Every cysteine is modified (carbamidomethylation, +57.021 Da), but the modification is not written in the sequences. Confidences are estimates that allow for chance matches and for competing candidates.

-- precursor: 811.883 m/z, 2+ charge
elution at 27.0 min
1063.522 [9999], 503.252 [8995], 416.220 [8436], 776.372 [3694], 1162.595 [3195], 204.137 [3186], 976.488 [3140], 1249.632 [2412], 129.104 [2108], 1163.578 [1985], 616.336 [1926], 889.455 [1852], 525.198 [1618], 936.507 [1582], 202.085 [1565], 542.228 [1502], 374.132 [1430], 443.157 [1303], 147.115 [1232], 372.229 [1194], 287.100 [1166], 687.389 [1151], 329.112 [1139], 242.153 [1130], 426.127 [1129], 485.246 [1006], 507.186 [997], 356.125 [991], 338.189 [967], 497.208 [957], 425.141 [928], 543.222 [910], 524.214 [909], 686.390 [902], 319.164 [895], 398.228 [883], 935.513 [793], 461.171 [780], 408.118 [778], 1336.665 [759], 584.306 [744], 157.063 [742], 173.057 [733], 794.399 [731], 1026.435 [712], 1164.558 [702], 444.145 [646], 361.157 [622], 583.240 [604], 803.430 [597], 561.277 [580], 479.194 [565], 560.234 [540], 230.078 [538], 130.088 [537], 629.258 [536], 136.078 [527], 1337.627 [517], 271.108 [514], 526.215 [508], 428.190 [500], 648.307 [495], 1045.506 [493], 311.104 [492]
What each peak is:
* 129.104 = y1-H2O
* 130.088 = y1-NH3
* 147.115 = y1
* 173.057 = b2
* 202.085 = NS internal
* 204.137 = y2
* 230.078 = DN internal
* 287.100 = b3
* 319.164 = y3
* 356.125 = b4-H2O
* 361.157 = SLC internal
* 374.132 = b4
* 416.220 = y4
* 443.157 = b5-H2O
* 444.145 = b5-NH3
* 461.171 = b5
* 485.246 = y5-H2O
* 503.252 = y5
* 542.228 = b6-H2O
* 560.234 = b6
* 616.336 = y6
* 629.258 = b7-H2O
* 776.372 = y7
* 889.455 = y8
* 976.488 = y9
* 1045.506 = y10-H2O
* 1063.522 = y10
* 1162.595 = y11
* 1249.632 = y12
* 1336.665 = y13
Suggested sequence: GDNSSVSSLCISPDGK (confidence 99%)
Mods: only the fixed ones | Formula: C64H107N19O28S | Monoisotopic mass: 1621.7254 Da | Share of listed intensity explained: 69% | Backbone bonds with an ion: 14 of 15 | Protein: WD repeat-containing protein 43 (WDR43, Q15061)

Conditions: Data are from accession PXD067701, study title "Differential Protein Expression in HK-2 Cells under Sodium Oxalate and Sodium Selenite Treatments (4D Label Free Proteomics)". The sample material stems from Homo sapiens. Human proximal tubular HK-2 cells were exposed to sodium oxalate (with sodium selenite also studied) to investigate oxalate-induced injury and ferroptosis by label-free proteomics. These runs hold untreated HK-2 cells and sodium oxalate-treated cells, three replicates each. Sample conditions: strain: HK-2; material: cells. Proteins were subjected to digestion with trypsin. The measurements used Q Exactive as the mass spectrometer and HCD for fragmentation.